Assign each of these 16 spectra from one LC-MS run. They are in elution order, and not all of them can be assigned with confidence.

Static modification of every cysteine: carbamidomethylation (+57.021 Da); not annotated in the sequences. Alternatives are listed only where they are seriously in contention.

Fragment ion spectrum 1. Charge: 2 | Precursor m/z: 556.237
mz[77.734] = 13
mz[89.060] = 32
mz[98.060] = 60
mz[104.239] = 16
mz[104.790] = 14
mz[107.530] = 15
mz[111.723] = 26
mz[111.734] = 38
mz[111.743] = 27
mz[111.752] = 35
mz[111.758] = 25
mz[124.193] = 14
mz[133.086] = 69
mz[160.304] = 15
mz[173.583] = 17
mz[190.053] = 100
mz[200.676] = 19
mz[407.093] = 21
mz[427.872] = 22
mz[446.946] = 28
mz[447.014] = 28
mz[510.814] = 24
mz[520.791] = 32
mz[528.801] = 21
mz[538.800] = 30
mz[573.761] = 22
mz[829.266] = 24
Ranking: no reliable match
Neutral mass: 1110.459 Da

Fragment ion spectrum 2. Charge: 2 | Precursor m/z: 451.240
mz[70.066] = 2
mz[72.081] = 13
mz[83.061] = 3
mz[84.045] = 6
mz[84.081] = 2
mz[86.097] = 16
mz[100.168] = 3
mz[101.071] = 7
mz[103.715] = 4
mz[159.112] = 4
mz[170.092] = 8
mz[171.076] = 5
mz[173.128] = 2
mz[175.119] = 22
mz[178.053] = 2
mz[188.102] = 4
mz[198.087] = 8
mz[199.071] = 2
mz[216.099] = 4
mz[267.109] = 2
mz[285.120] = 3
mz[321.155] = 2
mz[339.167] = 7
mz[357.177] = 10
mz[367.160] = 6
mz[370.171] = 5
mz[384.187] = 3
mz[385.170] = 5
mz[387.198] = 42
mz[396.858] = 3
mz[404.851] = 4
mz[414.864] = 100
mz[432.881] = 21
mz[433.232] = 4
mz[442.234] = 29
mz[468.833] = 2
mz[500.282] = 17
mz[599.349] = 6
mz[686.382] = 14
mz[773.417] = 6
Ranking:
- QSSVIPDR, probability 99%
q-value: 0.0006
Neutral mass: 900.465 Da
Identified fragments:
- imm(P), 70.066
- imm(V), 72.081
- imm(Q-NH3), 84.045
- imm(L/I), 86.097
- a1, 101.071
- y1, 175.119
- a2, 188.102
- b2-H2O, 198.087
- b2-NH3, 199.071
- b2, 216.099
- b3-H2O, 285.120
- y3-NH3, 370.171
- b4-H2O, 384.187
- b4-NH3, 385.170
- y3, 387.198
- precursor-H2O++, 442.234
- y4, 500.282
- y5, 599.349
- y6, 686.382
- y7, 773.417

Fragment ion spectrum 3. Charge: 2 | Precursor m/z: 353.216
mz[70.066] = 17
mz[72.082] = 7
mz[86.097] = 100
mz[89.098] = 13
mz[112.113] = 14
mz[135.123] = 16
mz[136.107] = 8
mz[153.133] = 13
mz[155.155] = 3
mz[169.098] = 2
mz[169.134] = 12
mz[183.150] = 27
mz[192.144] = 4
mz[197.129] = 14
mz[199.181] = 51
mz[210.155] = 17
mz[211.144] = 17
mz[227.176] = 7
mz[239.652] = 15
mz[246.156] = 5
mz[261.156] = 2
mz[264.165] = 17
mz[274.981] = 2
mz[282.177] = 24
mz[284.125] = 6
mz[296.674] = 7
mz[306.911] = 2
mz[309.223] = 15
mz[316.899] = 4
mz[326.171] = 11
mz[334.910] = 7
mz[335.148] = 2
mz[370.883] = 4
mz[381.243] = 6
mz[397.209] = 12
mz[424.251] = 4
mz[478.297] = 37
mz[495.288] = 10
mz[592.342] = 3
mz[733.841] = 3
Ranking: no reliable match
Neutral mass: 704.417 Da

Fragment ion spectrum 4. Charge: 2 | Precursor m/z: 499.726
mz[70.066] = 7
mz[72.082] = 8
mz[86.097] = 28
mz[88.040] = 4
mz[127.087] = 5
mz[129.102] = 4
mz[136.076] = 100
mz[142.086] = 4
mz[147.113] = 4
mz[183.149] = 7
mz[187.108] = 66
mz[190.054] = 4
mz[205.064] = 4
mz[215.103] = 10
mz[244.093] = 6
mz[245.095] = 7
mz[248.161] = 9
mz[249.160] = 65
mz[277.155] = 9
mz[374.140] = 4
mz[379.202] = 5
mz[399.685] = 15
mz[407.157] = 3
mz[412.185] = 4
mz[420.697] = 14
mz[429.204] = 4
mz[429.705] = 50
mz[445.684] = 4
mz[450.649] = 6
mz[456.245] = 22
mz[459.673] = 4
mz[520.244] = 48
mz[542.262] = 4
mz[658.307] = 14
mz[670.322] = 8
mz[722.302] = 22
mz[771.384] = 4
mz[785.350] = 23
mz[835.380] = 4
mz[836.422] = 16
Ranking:
- YLSDPM(+15.99)EK, probability 95%
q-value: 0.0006
Neutral mass: 997.437 Da
Identified fragments:
- imm(P), 70.066
- imm(L/I), 86.097
- imm(D), 88.040
- y1-H2O, 129.102
- imm(Y), 136.076
- y1, 147.113
- int PM(+15.99), 245.095
- a2, 249.160
- b2, 277.155
- int PM(+15.99)E, 374.140
- y4-CH4SO, 456.245
- y4, 520.244
- y6-CH4SO, 658.307
- y6, 722.302
- y7-CH4SO, 771.384
- y7, 835.380

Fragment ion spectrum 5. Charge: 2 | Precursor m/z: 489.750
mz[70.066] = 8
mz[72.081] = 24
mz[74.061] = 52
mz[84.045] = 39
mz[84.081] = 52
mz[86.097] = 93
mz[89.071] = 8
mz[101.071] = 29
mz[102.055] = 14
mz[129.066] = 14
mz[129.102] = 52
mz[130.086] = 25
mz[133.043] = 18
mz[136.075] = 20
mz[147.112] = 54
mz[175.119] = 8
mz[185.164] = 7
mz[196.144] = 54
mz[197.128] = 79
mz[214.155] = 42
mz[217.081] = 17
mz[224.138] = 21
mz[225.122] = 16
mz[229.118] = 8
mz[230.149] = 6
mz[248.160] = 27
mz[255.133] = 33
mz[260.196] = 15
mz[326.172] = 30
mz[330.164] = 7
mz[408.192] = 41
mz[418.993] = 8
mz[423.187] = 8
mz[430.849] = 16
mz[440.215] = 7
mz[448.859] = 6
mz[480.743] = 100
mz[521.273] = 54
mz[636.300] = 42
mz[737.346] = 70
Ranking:
- QLTDLCTK, probability 99%
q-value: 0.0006
Neutral mass: 977.485 Da
Identified fragments:
- imm(T), 74.061
- imm(Q-NH3), 84.045
- imm(K-NH3), 84.081
- imm(L/I), 86.097
- a1, 101.071
- y1-H2O, 129.102
- y1-NH3, 130.086
- imm(C(cam)), 133.043
- y1, 147.112
- a2, 214.155
- int TD, 217.081
- b2-H2O, 224.138
- b2-NH3, 225.122
- int DL, 229.118
- y2-H2O, 230.149
- y2, 248.160
- b3-NH3, 326.172
- int LTD, 330.164
- y3, 408.192
- b4-H2O, 440.215
- precursor-H2O++, 480.743
- y4, 521.273
- y5, 636.300
- y6, 737.346

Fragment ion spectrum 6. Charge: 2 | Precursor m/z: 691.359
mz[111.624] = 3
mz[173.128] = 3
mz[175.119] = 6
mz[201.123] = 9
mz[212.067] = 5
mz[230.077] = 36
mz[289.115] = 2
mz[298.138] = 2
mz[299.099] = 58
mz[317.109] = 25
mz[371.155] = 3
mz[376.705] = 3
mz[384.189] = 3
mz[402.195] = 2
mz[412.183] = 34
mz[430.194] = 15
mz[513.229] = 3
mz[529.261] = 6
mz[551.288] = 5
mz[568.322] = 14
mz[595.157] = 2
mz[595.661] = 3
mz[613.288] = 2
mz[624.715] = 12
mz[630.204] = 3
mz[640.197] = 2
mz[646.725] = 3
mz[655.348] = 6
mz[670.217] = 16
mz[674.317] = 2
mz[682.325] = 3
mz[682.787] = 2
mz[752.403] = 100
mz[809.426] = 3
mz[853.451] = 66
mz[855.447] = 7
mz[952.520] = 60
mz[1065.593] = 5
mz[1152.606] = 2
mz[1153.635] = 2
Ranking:
- NDSIVTPSPPQAR, probability 99%
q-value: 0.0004
Neutral mass: 1380.703 Da
Identified fragments:
- int SI-CO, 173.128
- y1, 175.119
- int SI, 201.123
- b2-H2O, 212.067
- b2, 230.077
- a3, 289.115
- b3-H2O, 299.099
- b3, 317.109
- y7++, 376.705
- a4, 402.195
- b4-H2O, 412.183
- b4, 430.194
- b5, 529.261
- y5-NH3, 551.288
- y5, 568.322
- b6-NH3, 613.288
- y6, 655.348
- y7, 752.403
- y8, 853.451
- y9, 952.520

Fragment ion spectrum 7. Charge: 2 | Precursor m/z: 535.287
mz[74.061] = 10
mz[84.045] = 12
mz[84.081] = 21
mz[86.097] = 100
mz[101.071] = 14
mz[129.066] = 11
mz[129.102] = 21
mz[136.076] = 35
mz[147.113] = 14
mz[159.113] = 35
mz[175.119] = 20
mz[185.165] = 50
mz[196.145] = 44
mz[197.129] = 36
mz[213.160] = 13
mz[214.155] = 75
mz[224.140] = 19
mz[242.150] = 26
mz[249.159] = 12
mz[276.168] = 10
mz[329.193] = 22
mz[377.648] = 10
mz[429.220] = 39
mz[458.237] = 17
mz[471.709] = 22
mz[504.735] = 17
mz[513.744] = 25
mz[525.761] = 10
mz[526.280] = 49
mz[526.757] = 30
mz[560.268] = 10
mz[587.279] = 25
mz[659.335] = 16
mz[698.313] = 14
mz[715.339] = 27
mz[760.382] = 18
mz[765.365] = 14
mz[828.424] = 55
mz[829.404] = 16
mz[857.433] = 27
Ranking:
- QILQEEGPR, probability 99%
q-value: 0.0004
Neutral mass: 1068.559 Da
Identified fragments:
- imm(E-H2O), 84.045
- imm(L/I), 86.097
- a1, 101.071
- y1, 175.119
- a2, 214.155
- b2-H2O, 224.140
- b2, 242.150
- y3, 329.193
- y4, 458.237
- precursor-H2O++, 526.280
- y5, 587.279
- y6-NH3, 698.313
- y6, 715.339
- y7, 828.424

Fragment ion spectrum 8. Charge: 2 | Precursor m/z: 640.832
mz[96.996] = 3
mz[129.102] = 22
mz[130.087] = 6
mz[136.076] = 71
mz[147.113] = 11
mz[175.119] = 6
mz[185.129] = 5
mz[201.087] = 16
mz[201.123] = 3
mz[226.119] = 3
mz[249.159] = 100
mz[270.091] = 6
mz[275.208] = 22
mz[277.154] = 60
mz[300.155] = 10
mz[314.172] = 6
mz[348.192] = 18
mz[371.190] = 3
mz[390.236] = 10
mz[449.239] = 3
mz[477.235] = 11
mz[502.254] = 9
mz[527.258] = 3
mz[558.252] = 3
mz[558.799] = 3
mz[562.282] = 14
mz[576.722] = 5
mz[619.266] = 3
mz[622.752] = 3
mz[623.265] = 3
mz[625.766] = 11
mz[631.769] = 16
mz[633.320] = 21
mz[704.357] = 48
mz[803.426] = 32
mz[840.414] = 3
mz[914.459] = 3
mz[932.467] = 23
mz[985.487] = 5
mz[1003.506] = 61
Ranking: no peptide assigned
Neutral mass: 1279.649 Da
Part of the spectrum fits: YLAEVAAGDDKK [z=2] - y1 147.113, y2 275.208, b2 277.154, b3 348.192, y3 390.236, b4 477.235, y5 562.282, y6 633.320, y7 704.357, y8 803.426, y9 932.467, y10 1003.506

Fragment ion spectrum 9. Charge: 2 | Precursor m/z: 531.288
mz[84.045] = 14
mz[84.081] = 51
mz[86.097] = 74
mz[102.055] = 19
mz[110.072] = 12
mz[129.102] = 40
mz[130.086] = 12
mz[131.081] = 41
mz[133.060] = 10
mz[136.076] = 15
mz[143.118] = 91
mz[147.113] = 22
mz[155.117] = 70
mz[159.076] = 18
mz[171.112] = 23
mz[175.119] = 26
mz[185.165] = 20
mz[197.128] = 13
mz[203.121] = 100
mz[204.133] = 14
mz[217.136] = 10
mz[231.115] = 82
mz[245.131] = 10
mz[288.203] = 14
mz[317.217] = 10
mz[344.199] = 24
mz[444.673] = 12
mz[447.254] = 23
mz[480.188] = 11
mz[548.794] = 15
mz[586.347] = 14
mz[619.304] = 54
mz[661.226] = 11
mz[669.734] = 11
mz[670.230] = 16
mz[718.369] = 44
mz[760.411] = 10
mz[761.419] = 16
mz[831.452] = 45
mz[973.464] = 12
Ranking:
- VMLVGDSGVGK, probability 99%
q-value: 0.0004
Neutral mass: 1060.561 Da
Identified fragments:
- imm(K-NH3), 84.081
- imm(L/I), 86.097
- y1-H2O, 129.102
- y1-NH3, 130.086
- y1, 147.113
- a2, 203.121
- y2, 204.133
- int ML-CO, 217.136
- b2, 231.115
- int ML, 245.131
- b3, 344.199
- y5, 447.254
- y7, 619.304
- y8, 718.369
- y9, 831.452

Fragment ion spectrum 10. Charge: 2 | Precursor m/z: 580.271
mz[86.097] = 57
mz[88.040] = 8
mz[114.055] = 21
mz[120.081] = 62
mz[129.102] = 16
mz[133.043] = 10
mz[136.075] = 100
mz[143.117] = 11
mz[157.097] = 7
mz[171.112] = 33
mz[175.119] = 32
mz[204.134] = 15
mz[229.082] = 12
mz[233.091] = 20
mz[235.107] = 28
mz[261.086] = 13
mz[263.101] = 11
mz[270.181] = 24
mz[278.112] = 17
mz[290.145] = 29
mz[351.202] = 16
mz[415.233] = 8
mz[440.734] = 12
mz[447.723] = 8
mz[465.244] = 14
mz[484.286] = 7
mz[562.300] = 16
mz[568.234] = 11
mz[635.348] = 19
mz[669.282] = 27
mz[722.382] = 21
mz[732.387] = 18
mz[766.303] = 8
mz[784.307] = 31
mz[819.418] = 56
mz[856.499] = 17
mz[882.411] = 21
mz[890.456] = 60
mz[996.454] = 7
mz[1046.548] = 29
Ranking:
- YNCSGLNFGK, probability 90%
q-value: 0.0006
Neutral mass: 1158.527 Da
Identified fragments:
- imm(L/I), 86.097
- imm(F), 120.081
- y1-H2O, 129.102
- imm(C(cam)), 133.043
- imm(Y), 136.075
- y2, 204.134
- b2-NH3, 261.086
- b2, 278.112
- y3, 351.202
- y4, 465.244
- y6, 635.348
- y7, 722.382
- y8, 882.411
- y9, 996.454
Probably co-isolated: IGVASSEELVR [z=2] - b2 171.112, y1 175.119, b3 270.181, y6 732.387, y7 819.418, y8 890.456, y10 1046.548

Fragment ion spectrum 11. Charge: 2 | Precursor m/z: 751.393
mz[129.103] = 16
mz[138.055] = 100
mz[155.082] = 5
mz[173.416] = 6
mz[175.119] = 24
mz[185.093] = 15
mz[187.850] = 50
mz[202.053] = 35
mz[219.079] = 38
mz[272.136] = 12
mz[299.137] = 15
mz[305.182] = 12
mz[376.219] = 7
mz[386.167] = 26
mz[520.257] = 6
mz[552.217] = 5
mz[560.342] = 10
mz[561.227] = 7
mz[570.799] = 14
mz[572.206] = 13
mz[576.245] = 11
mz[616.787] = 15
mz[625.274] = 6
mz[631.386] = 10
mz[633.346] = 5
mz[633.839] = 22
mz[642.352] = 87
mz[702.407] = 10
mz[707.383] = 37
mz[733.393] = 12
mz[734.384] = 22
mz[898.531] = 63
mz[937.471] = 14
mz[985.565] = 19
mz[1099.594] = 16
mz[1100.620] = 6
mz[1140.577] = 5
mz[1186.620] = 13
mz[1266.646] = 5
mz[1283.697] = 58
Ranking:
- AM(+15.99)PSNSPVAALAATGK, probability 90%
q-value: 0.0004
Neutral mass: 1500.771 Da
Identified fragments:
- y1-H2O, 129.103
- b2-CH4SO, 155.082
- int PS, 185.093
- b2, 219.079
- int PSN, 299.137
- y3, 305.182
- y4, 376.219
- int PSNS, 386.167
- y6, 560.342
- y7, 631.386
- y14-H2O++, 633.346
- y14-NH3++, 633.839
- y14++, 642.352
- y8, 702.407
- y10, 898.531
- y11, 985.565
- y12, 1099.594
- y14-NH3, 1266.646
- y14, 1283.697

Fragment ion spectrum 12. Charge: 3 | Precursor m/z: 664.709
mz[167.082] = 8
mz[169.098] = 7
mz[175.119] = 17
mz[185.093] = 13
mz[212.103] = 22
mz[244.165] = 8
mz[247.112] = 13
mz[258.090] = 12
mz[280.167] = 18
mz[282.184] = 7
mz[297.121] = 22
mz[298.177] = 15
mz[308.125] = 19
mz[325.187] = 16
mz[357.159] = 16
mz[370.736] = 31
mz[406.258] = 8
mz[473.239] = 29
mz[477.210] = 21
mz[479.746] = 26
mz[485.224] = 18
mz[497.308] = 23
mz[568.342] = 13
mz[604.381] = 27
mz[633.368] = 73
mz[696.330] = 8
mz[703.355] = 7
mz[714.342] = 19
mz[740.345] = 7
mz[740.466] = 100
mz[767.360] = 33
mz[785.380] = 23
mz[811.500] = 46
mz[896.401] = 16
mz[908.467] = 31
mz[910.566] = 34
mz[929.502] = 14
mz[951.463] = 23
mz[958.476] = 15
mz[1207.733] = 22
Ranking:
- QGQETAVAPSLVAPALSKPK, probability 90%
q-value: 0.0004
Neutral mass: 1991.105 Da
Identified fragments:
- int PS-H2O, 167.082
- int AP, 169.098
- int PS, 185.093
- y2, 244.165
- int PSL-H2O, 280.167
- b3-NH3, 297.121
- int PSL, 298.177
- y7++, 370.736
- y8++, 406.258
- int PALSK, 497.308
- y12++, 604.381
- b7-H2O, 696.330
- b7, 714.342
- y7, 740.466
- b8-H2O, 767.360
- b8, 785.380
- y8, 811.500
- y9, 910.566
- b10-H2O, 951.463
- y12, 1207.733

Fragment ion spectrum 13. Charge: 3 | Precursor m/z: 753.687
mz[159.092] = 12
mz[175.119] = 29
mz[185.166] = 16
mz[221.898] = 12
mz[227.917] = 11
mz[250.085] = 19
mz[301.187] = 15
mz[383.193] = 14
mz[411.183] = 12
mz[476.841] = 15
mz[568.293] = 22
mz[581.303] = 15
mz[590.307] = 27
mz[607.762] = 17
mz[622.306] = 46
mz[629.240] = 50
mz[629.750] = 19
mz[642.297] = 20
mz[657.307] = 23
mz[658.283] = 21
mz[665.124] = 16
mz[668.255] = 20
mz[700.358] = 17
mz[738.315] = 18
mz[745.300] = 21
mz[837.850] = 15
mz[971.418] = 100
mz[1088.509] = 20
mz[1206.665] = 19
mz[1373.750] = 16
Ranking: not identified
Neutral mass: 2258.039 Da

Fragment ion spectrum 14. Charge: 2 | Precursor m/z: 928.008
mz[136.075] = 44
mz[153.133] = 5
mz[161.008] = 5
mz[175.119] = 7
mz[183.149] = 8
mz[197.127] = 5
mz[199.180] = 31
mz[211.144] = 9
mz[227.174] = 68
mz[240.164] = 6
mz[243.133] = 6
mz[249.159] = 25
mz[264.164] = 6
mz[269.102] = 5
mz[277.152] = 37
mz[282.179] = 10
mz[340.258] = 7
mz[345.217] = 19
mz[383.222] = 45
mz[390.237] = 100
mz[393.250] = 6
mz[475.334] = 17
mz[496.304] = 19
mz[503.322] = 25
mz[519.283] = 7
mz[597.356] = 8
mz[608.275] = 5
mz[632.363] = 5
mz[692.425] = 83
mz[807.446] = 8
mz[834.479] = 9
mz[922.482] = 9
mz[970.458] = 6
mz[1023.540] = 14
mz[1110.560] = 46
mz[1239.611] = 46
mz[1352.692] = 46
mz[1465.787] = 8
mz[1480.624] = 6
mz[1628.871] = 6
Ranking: unidentified
Neutral mass: 1854.001 Da

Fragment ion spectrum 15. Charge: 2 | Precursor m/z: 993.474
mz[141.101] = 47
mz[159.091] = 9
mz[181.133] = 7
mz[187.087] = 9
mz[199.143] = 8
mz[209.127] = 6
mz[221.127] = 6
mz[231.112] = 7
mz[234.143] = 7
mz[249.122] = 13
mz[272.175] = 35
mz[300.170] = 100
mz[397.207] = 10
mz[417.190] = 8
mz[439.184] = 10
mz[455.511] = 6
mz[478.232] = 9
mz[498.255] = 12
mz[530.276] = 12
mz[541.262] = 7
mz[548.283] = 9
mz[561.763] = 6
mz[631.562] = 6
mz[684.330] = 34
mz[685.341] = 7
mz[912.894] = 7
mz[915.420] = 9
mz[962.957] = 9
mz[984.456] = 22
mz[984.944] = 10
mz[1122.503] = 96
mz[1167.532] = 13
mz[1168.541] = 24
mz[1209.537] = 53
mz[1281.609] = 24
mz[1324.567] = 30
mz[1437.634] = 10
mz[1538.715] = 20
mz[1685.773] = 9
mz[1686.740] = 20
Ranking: no reliable match
Neutral mass: 1984.933 Da

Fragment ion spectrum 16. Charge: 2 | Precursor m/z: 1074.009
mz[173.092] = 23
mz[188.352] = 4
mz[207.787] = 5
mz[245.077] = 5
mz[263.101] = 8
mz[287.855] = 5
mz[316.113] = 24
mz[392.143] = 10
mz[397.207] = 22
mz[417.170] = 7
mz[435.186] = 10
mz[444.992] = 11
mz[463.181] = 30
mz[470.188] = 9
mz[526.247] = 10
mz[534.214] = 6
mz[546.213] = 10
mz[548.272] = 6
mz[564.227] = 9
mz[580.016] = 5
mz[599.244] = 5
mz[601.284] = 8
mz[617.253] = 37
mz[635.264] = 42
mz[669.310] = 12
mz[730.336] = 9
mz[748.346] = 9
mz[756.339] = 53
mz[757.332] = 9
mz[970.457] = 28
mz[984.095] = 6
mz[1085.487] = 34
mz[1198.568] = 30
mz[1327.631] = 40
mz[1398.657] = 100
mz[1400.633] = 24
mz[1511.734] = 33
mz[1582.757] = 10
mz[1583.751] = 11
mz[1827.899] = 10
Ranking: no peptide assigned
Neutral mass: 2146.003 Da

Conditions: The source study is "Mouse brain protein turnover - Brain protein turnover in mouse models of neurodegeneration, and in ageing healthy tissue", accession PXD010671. Organism(s): Mus musculus. Experimental condition: medium: heavy lysine (13C6-lysine) diet. The proteins had been digested by trypsin. Instrument used: Q Exactive. Fragmentation used: HCD.